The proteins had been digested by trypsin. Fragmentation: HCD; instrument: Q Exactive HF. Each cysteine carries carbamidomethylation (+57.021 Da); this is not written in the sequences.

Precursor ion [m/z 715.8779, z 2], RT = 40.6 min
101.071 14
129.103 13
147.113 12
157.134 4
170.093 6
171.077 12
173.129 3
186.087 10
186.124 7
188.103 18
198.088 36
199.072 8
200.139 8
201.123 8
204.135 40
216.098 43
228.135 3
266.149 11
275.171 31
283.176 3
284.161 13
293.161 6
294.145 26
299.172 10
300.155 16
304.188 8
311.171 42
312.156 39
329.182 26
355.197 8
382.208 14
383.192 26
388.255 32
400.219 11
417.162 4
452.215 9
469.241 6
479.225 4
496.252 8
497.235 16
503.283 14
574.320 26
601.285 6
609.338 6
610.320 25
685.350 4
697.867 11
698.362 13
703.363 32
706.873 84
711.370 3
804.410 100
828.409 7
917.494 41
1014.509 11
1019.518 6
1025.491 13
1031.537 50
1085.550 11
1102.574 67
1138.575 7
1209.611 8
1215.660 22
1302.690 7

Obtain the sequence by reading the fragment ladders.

The precursor appears at m/z 715.8779 with charge 2+; its neutral mass is 1429.741 Da.

The y series is read from the C-terminus and starts from water plus a proton (19.018):
y1 147.113: +128.095 = K
y2 204.135: +57.022 = G
y3 275.171: +71.036 = A
y4 388.255: +113.084 = L/I
y5 503.283: +115.028 = D
y6 574.320: +71.037 = A
y7 703.363: +129.043 = E
y8 804.410: +101.047 = T
y9 917.494: +113.084 = L/I
y10 1031.537: +114.043 = N
y11 1102.574: +71.037 = A
y12 1215.660: +113.086 = L/I
y13 1302.690: +87.030 = S
Difference between MH+ and the last y ion: 128.06 = Q

b series, read from the N-terminus, beginning at a proton (1.007):
b2 216.098: +215.091 = perhaps N + T, or Q + S (order unknown)
b3 329.182: +113.084 = L/I
b4 400.219: +71.037 = A

Result: QSIANLTEADLAGK, 1429.741 Da (calculated). Caveat: nothing in these steps tells L from I.

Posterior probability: 99%
Interpreted peaks:
101.071  a1+
129.103  y1-H2O+
147.113  y1+
173.129  internal SI-CO
186.087  internal AN
186.124  y2-H2O+
188.103  a2+
198.088  b2-H2O+
199.072  b2-NH3+
200.139  internal NL-CO
201.123  internal SI
204.135  y2+
216.098  b2+
228.135  internal NL
275.171  y3+
299.172  internal IAN
300.155  internal ADL
311.171  b3-H2O+
312.156  b3-NH3+
329.182  b3+
382.208  b4-H2O+
383.192  b4-NH3+
388.255  y4+
400.219  b4+
417.162  internal TEAD
496.252  b5-H2O+
497.235  b5-NH3+
503.283  y5+
574.320  y6+
609.338  b6-H2O+
610.320  b6-NH3+
685.350  y7-H2O+
703.363  y7+
706.873  precursor-H2O++
711.370  b7-NH3+
804.410  y8+
917.494  y9+
1014.509  y10-NH3+
1025.491  b10-H2O+
1031.537  y10+
1085.550  y11-NH3+
1102.574  y11+
1138.575  b11-H2O+
1209.611  b12-H2O+
1215.660  y12+
1302.690  y13+